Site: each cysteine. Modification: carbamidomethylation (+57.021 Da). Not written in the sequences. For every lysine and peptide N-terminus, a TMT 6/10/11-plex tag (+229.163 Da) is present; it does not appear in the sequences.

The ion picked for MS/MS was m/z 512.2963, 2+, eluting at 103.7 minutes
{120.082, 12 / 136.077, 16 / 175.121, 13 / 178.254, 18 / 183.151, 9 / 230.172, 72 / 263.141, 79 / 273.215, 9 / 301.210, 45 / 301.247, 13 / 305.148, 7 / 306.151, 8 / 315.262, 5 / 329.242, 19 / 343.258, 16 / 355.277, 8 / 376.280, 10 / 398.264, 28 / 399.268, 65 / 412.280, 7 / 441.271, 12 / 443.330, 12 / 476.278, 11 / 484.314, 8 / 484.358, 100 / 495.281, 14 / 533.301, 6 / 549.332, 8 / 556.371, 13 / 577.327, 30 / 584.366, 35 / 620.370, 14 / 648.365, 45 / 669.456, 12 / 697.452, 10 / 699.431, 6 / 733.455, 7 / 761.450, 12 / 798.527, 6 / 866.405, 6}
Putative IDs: {"VM[Oxidation]TAIPF": 0.98}
Modified residues: oxidation on M2
Molecular formula: C45[13C]4H79N8[15N]O12S
Precursor mass error: +10.4 ppm
Share of listed intensity explained: 45%
Cleavages seen: 5 of 6
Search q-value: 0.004
Organism: Desulfitobacterium hafniense
Observed mass: 1022.578 Da
Peak labels: 263.141 -> y2, 329.242 -> b1, 476.278 -> b2, 577.327 -> b3, 648.365 -> b4, 761.450 -> b5, 412.280 -> b2-CH4SO, 584.366 -> b4-CH4SO, 697.452 -> b5-CH4SO, 301.247 -> a1, 549.332 -> a3, 620.370 -> a4, 733.455 -> a5, 120.082 -> immonium F, 230.172 -> cleaved tag

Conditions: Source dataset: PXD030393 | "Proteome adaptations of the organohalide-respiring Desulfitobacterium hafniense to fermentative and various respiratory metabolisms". Organism: Desulfitobacterium hafniense DCB-2. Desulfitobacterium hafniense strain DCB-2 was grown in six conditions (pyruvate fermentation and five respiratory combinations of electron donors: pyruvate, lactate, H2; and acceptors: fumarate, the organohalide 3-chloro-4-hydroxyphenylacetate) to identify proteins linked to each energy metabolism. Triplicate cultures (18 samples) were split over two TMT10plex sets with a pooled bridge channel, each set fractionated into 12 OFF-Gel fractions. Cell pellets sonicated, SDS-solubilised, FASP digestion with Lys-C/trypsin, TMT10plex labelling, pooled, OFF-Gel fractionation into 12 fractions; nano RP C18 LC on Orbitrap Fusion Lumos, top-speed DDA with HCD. Sample details: strain: DCB-2; material: cells; extract: OFF-Gel peptide fraction; fraction: 07. The digesting enzyme was trypsin. Acquisition: HCD on Orbitrap Fusion Lumos.